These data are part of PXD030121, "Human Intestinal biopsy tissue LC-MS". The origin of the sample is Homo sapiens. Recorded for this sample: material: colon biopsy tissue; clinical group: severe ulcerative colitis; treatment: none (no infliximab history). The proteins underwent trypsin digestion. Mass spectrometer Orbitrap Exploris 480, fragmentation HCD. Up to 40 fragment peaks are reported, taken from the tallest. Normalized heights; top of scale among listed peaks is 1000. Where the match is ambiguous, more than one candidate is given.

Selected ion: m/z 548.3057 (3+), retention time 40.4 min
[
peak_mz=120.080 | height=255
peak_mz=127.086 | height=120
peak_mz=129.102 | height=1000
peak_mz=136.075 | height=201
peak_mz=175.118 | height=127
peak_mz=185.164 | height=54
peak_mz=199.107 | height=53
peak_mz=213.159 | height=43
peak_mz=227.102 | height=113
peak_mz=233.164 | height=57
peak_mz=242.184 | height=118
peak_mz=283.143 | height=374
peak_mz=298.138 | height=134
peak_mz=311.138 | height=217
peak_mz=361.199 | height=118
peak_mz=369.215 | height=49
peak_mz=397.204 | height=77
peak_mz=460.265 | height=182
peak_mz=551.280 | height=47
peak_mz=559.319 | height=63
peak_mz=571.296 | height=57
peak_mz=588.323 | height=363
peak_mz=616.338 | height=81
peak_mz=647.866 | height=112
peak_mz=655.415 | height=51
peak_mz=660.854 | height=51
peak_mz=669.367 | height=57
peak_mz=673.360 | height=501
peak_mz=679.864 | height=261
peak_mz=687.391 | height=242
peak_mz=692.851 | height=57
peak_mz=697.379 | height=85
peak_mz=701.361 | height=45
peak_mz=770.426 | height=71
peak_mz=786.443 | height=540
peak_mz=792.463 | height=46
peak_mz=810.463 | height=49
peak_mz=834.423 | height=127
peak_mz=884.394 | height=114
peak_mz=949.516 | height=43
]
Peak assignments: 175.118 [y1+] | 242.184 [b2+] | 298.138 [int. PEA] | 361.199 [y2+] | 397.204 [int. PEAV] | 460.265 [y3+] | 571.296 [y4-NH3+] | 588.323 [y4+] | 669.367 [y11-CH4SO++] | 687.391 [y5+] | 692.851 [y11-NH3++] | 701.361 [y11++] | 770.426 [y6-CH4SO+] | 792.463 [b7-NH3+] | 834.423 [y6+]
Best match: IKPEAVK[Carbamyl]M[Oxidation]VQVWR (55%) or IK[Carbamyl]PEAVKM[Oxidation]VQVWR (30%) or anything else (15%)
From protein: Galectin-10 (CLC, Q05315) | Position in protein: 116-128 | Measured neutral mass: 1641.895 Da